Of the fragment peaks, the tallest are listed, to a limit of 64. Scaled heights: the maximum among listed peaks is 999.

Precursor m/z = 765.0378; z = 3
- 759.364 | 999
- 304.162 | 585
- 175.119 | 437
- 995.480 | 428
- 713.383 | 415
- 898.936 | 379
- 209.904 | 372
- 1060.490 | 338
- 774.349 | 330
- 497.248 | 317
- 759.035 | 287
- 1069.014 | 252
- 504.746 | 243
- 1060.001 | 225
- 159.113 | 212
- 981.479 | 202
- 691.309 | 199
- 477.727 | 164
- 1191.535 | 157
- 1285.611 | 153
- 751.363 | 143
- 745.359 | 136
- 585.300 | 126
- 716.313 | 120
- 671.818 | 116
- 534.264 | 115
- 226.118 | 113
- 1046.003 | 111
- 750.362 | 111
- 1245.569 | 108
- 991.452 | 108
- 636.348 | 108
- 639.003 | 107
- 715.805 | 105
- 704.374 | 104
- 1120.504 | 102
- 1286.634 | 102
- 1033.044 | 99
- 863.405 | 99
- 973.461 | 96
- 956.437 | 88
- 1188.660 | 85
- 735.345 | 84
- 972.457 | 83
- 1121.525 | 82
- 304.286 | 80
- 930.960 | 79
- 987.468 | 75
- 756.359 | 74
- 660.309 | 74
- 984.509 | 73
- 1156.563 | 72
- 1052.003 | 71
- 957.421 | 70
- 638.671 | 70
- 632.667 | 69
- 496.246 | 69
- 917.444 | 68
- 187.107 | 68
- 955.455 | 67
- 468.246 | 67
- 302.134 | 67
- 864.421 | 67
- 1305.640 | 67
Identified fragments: 175.119: y(1) | 226.118: internal PQ | 304.162: y(2) | 477.727: b(8)-H2O++ | 497.248: b(4) | 504.746: y(7)++ | 534.264: b(9)-H2O++ | 660.309: b(5) | 735.345: y(5)-NH3 | 751.363: y(12)-H2O++ | 759.035: p-H2O+++ | 759.364: p-NH3+++ | 774.349: b(6) | 863.405: y(6)-NH3 | 898.936: y(14)++ | 930.960: b(15)++ | 956.437: y(15)++ | 972.457: b(8) | 973.461: b(8) M+1 | 991.452: y(7)-NH3 | 995.480: b(16)++ | 1060.001: b(17)++ | 1060.490: y(17)-NH3++ | 1069.014: y(17)++ | 1120.504: y(8)-NH3 | 1156.563: b(10) | 1191.535: y(9)-NH3 | 1285.611: b(11)
Rank 1: RPQDYNPTLAEQQYREER [near certain, 99%]
Mods: none | Elemental formula: C97H149N31O34 | Monoisotopic mass: 2292.0883 Da | Share of listed intensity explained: 61% | Protein's organism: Toxoplasma gondii

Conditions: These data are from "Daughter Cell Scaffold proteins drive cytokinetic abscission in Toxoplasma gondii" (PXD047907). The specimen is from Toxoplasma gondii GT1. Conditions of this sample: material: tachyzoites. Enzymatic digestion was performed using trypsin. For these measurements the instrument was Q Exactive.